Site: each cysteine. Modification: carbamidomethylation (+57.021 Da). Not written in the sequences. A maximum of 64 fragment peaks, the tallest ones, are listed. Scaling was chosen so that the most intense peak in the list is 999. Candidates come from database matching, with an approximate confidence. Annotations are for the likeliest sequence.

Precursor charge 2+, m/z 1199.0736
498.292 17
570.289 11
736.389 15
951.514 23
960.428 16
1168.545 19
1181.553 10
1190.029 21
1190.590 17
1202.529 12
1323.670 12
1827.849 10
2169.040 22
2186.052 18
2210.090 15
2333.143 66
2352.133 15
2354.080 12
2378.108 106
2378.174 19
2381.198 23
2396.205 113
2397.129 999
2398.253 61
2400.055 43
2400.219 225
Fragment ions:
m/z 570.289: b6
m/z 736.389: y6
m/z 960.428: b9
m/z 1202.529: b12
m/z 1323.670: y13
m/z 1827.849: y17
m/z 2397.129: parent
Assignment: LDGNVACMVNGAGLAM[Oxidation]ATM[Oxidation]DIIK
Estimated probability: 0.90
Lower-ranked matches: none found
Formula: C98H169N27O34S4; Intensity explained: 56%; Bonds covered: 5 of 22; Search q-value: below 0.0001

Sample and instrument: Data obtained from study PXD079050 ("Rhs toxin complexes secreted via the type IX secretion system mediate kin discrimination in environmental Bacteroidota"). Derived from Chryseobacterium nematophagum. Experimental condition: material: culture supernatant (secreted proteins); time: overnight culture; extract: TCA precipitation. Enzymatic digestion was performed using trypsin. Note that the instrument was timsTOF HT.